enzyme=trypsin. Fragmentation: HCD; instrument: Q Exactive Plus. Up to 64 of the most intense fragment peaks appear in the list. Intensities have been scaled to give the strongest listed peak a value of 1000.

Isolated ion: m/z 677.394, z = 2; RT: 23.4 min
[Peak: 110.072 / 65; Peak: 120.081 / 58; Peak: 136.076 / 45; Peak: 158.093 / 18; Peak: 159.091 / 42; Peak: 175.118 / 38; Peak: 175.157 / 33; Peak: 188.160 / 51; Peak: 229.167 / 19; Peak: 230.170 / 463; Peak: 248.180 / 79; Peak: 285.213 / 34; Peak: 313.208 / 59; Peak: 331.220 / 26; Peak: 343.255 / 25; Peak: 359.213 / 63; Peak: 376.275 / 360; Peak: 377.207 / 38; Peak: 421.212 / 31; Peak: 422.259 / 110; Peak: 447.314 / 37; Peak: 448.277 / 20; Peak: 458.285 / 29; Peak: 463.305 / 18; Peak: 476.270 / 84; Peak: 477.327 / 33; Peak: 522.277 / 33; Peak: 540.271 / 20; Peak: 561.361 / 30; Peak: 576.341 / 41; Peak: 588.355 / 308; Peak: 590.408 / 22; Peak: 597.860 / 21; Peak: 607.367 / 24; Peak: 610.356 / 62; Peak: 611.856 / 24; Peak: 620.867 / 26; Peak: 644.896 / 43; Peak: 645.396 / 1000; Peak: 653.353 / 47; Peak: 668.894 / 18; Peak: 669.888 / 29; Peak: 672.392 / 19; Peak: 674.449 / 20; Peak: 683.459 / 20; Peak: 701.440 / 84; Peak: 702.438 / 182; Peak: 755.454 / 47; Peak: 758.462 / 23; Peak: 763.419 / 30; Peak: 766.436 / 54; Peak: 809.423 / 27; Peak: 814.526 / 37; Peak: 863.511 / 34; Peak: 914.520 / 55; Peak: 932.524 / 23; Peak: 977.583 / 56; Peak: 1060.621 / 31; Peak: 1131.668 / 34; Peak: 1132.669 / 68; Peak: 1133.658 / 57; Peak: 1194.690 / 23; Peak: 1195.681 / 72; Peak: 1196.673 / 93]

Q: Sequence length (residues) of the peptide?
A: Peptide length = 7 residues.

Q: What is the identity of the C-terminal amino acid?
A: K, lysine.

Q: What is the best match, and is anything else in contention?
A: [TMT6plex]-M[Oxidation]YLLPDK[TMT6plex], 0.99

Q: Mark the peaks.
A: 136.076: immonium Y | 230.170: intact tag | 376.275: y1+ | 377.207: b1+ | 476.270: b2-CH4SO+ | 540.271: b2+ | 588.355: y3+ | 645.396: prec-CH4SO++ | 653.353: b3+ | 701.440: y4+ | 702.438: b4-CH4SO+ | 766.436: b4+ | 814.526: y5+ | 914.520: b6-CH4SO+ | 977.583: y6+

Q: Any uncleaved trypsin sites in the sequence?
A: None.

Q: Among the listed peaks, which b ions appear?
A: b1, b2, b3 and b4.

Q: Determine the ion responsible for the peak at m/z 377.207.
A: That peak, m/z 377.207, is b1+: the first residue (M), charge 1+.